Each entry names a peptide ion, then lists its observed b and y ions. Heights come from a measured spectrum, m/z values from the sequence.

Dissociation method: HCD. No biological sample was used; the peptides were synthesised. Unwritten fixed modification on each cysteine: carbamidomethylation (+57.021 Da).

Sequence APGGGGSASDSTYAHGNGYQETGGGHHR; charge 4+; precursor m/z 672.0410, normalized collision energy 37
- 169.097:529 b2
- 175.119:365 y1
- 225.122:66 y3^2+
- 226.119:129 b3
- 282.143:93 y5^2+
- 283.140:56 b4
- 310.654:178 y6^2+
- 312.178:275 y2
- 361.178:265 y7^2+
- 397.183:76 b6
- 449.237:92 y3
- 484.215:90 b7
- 489.729:70 y9^2+
- 506.258:89 y4
- 555.252:65 b8
- 563.280:242 y5
- 620.301:999 y6
- 658.779:58 b15^2+
- 685.303:113 y13^2+
- 687.289:71 b16^2+
- 721.349:790 y7
- 753.833:218 y14^2+
- 772.822:201 b18^2+
- 789.351:116 y15^2+
- 850.391:407 y8
- 854.353:79 b19^2+
- 870.883:86 y16^2+
- 921.407:87 y17^2+
- 964.923:85 y18^2+
- 978.450:175 y9
- 1022.436:168 y19^2+
- 1065.952:134 y20^2+
- 1141.513:72 y10
- 1198.535:86 y11
- 1369.599:146 y13

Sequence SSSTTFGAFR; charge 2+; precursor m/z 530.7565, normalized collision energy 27
- 175.071:449 b2
- 175.119:206 y1
- 262.103:47 b3
- 322.187:186 y2
- 349.685:73 y6^2+
- 363.151:62 b4
- 393.224:78 y3
- 400.208:37 y7^2+
- 443.725:42 y8^2+
- 450.246:724 y4
- 464.199:53 b5
- 487.241:52 y9^2+
- 597.314:890 y5
- 698.362:999 y6
- 799.410:407 y7
- 886.442:435 y8

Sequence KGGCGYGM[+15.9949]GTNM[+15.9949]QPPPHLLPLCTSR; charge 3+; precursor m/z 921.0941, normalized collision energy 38
- 175.119:226 y1
- 363.199:123 y3
- 523.229:156 y4
- 548.800:228 y9^2+
- 597.327:132 y10^2+
- 623.261:173 b6
- 645.853:425 y11^2+
- 680.282:125 b7
- 694.379:160 y12^2+
- 733.366:999 y6
- 827.317:130 b8
- 846.450:596 y7
- 959.534:483 y8
- 1096.593:261 y9
- 1193.646:699 y10
- 1290.699:715 y11
- 1387.751:506 y12

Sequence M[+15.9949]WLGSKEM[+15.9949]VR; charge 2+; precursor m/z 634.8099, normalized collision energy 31
- 175.119:110 y1
- 334.122:452 b2
- 383.200:122 y6^2+
- 411.711:57 y7^2+
- 421.223:24 y3
- 447.206:444 b3
- 468.253:276 y8^2+
- 550.265:107 y4
- 561.292:139 y9^2+
- 678.360:79 y5
- 765.392:139 y6
- 822.414:999 y7
- 935.498:707 y8
- 1121.577:97 y9

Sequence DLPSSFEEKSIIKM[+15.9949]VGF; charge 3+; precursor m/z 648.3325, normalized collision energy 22
- 166.086:51 y1
- 223.108:15 y2
- 229.118:192 b2
- 326.171:8 b3
- 355.699:6 y6^2+
- 412.241:3 y7^2+
- 519.804:6 y9^2+
- 560.761:7 b10^2+
- 584.326:13 y10^2+
- 597.307:27 y5
- 617.304:6 b11^2+
- 648.847:257 y11^2+
- 710.391:47 y6
- 722.381:11 y12^2+
- 765.897:36 y13^2+
- 809.413:81 y14^2+
- 857.940:999 y15^2+
- 860.945:9 b15^2+
- 889.456:15 b16^2+
- 910.507:9 y8
- 1120.516:6 b10